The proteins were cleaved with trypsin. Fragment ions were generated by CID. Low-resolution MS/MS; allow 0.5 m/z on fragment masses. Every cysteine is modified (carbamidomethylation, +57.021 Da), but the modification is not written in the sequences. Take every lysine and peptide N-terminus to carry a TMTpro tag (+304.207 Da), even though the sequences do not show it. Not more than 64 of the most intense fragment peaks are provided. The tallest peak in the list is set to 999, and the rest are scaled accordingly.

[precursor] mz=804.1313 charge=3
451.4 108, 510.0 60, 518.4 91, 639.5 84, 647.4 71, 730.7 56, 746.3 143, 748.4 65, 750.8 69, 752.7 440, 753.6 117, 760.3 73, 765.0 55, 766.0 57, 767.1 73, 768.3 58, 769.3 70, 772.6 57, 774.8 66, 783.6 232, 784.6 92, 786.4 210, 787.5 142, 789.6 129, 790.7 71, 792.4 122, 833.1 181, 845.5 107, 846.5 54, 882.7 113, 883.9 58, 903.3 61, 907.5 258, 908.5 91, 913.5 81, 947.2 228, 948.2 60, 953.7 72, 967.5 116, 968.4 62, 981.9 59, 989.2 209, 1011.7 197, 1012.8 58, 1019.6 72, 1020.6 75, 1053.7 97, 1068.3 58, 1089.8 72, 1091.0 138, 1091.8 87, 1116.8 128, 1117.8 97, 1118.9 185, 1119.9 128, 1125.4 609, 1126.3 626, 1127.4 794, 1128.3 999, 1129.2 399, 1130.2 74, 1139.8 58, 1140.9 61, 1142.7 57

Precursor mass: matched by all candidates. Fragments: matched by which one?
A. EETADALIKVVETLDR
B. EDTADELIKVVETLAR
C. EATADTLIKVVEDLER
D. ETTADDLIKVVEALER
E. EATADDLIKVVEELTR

EATADDLIKVVEELTR, choice E. A count of matched b and y ions gives 4 for A, 4 for B, 8 for C, 3 for D and 19 for E.

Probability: 0.99
Peaks accounted for: 518.4 is y4, 647.4 is y5, 746.3 is y6, 845.5 is y7, 639.5 is y8^2, 752.7 is y10^2, 903.3 is y13^2, 953.7 is y14^2, 989.2 is y15^2, 792.4 is b5, 907.5 is b6, 1020.6 is b7, 783.6 is b9^2, 833.1 is b10^2, 882.7 is b11^2, 947.2 is b12^2, 1011.7 is b13^2, 1068.3 is b14^2, 1118.9 is b15^2, 846.5 is y7 13C, 908.5 is b6 13C